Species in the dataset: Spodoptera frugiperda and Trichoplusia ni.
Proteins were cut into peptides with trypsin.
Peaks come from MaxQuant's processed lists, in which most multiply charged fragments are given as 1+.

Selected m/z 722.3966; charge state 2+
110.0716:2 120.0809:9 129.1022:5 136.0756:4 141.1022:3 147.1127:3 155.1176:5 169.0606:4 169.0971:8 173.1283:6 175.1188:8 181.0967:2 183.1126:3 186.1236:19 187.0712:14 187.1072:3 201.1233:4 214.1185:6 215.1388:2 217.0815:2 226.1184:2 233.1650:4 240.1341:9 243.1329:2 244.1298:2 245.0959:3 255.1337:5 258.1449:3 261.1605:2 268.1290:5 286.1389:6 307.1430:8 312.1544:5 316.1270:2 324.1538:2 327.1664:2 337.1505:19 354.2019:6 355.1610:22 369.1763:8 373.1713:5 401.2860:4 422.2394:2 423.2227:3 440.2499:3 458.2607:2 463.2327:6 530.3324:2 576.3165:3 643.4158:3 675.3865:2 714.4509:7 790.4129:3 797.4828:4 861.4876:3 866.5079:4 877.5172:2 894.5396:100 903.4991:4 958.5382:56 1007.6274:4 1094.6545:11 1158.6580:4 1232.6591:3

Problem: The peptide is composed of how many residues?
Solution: The peptide has 13 residues.

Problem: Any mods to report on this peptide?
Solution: Yes, list oxidation on M7.

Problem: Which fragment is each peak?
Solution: 169.0606 = b2-H2O, 175.1188 = y1, 187.0712 = b2, 226.1184 = internal GVS-H2O, 244.1298 = internal GVS, 258.1449 = a3, 268.1290 = b3-H2O, 286.1389 = b3, 355.1610 = b4-H2O, 373.1713 = b4, 401.2860 = y3, 422.2394 = y7-H2O(2+), 530.3324 = y4, 643.4158 = y5, 714.4509 = y6, 797.4828 = y7-CH4SO, 861.4876 = y7, 894.5396 = y8-CH4SO, 958.5382 = y8, 1007.6274 = y9-CH4SO, 1094.6545 = y10-CH4SO, 1158.6580 = y10

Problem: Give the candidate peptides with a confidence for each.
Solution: {"EGVSIPM[Oxidation]ALELLR": 0.99}

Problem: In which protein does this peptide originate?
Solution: SFRICE_002455 (SFRICE_002455, A0A2H1WBM0, Spodoptera frugiperda), residues 532 to 544.

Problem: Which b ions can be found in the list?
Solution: b2, b3 and b4.

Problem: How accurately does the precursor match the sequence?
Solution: Error in ppm: -1.1 (calculated m/z 722.3974).